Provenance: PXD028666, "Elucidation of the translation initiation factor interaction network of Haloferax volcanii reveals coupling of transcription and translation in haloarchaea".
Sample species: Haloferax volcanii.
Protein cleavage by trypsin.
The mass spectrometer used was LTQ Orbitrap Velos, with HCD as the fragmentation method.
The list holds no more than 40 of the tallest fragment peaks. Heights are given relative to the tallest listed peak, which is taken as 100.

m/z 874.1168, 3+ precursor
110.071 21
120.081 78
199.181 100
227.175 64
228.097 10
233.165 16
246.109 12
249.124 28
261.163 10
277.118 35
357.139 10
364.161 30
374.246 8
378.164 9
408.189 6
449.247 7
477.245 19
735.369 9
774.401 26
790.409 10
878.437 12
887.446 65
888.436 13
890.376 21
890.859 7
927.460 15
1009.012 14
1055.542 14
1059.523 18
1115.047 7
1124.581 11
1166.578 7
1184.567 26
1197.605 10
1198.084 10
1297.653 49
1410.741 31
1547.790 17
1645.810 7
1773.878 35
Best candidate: LLFETGSVPEHIIEQHREEAASK [99%]
Formula: C115H182N32O38 | Calculated mass: 2619.3293 Da | Precursor mass error: -0.3 ppm | Matched intensity: 89% | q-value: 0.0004 | Protein match: Elongation factor 1-alpha (tef1a2, D4GWR0) | Residues: 26-48 | Observed mass: 2619.329 Da | Residues the ladder does not order: G6-V8, P9-E10, R17-K23
Explained peaks: H immonium 110.071, F immonium 120.081, a2+ 199.181, b2+ 227.175, int TGS-H2O 228.097, int LF-CO 233.165, int TGS 246.109, int FE-CO 249.124, int LF 261.163, int FE 277.118, int PEH 364.161, b3+ 374.246, int FET 378.164, int PEHI 477.245, y13++ 774.401, y7+ 790.409, y15-H2O++ 878.437, y15++ 887.446, y8+ 927.460, y18++ 1009.012, y9+ 1055.542, y19++ 1059.523, y20-H2O++ 1115.047, y10-H2O+ 1166.578, y10+ 1184.567, y21++ 1197.605, y11+ 1297.653, y12+ 1410.741, y13+ 1547.790, y15+ 1773.878